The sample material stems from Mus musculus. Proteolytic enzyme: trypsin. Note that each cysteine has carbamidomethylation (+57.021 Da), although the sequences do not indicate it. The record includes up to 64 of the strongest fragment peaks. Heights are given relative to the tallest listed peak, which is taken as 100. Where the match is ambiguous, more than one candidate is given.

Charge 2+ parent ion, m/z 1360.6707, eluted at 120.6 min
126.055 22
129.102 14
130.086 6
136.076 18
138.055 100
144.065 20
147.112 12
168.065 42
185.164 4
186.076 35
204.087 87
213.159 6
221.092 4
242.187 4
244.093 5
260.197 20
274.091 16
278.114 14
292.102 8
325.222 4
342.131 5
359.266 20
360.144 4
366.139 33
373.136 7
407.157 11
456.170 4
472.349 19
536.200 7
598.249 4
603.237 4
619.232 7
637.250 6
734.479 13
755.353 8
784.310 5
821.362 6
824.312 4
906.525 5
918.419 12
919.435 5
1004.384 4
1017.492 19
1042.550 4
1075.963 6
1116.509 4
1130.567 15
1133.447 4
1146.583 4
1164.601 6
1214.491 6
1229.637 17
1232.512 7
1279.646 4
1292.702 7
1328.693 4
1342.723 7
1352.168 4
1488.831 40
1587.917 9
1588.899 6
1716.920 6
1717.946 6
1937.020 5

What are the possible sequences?
1) YNEETFGYEVPVKEEGDYVLVLK, probability 99%

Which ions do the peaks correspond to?
y1 at 147.112, y2 at 260.197, y3 at 359.266, y4 at 472.349, y6 at 734.479, y8 at 906.525, y10 at 1164.601, y11 at 1292.702, y13 at 1488.831, y14 at 1587.917, y15 at 1716.920, y17 at 1937.020, y18 2+ at 1042.550, b2 at 278.114, b3 at 407.157, b4 at 536.200, b5 at 637.250, b6 at 784.310, b8 at 1004.384, b9 at 1133.447, b10 at 1232.512, y1-H2O at 129.102, y1-NH3 at 130.086, y2-H2O at 242.187, y10-H2O at 1146.583, b5-H2O at 619.232, b7-NH3 at 824.312, b10-H2O at 1214.491, p-NH3 2+ at 1352.168, int(PVK) at 325.222, int(NEE) at 373.136, Imm-Y at 136.076

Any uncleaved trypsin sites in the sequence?
Yes, 1; the enzyme did not cut after K13.

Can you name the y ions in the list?
y1, y2, y3, y4, y6, y8, y10, y11, y13, y14, y15, y17 and y18.

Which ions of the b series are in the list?
b2, b3, b4, b5, b6, b8, b9 and b10.